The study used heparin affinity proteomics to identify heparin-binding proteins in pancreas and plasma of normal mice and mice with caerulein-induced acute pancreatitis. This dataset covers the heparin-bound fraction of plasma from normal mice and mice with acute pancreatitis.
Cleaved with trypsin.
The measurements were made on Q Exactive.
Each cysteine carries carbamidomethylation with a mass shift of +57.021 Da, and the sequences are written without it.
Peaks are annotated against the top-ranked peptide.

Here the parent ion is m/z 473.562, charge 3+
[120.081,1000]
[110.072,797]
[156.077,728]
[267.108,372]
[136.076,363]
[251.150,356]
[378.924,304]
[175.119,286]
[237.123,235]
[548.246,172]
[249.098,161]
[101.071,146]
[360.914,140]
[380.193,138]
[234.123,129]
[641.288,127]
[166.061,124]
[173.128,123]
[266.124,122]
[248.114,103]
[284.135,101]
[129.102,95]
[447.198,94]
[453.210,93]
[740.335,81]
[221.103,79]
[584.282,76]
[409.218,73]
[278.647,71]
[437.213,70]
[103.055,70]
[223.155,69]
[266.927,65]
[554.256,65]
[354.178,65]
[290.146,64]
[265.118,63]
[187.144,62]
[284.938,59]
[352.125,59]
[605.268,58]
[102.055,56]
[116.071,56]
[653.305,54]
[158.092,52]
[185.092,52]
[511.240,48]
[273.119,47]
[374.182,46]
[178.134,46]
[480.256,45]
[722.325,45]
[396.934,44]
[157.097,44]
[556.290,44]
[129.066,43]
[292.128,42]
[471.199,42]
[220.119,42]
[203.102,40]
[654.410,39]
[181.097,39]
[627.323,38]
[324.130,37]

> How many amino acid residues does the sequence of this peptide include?
12 amino acid residues.

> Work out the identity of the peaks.
  156.077 y(1)
  284.135 y(2)
  447.198 y(3)
  548.246 y(4)
  251.150 b(2)
  380.193 b(3)
  437.213 b(4)
  584.282 b(5)
  266.124 y(2)-H2O
  267.108 y(2)-NH3
  511.240 y(9)-H2O++
  740.335 b(7)-H2O
  223.155 a(2)
  409.218 a(4)
  556.290 a(5)
  237.123 TY-CO internal
  265.118 TY internal
  292.128 YQ internal
  324.130 HEG internal
  471.199 HEGF internal
  101.071 imm. Q
  102.055 imm. E
  110.072 imm. H
  120.081 imm. F
  136.076 imm. Y

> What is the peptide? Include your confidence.
LHEGFSSITYQH
Estimated confidence: 0.99
Other candidates: n/a

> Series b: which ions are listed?
b2, b3, b4 and b5.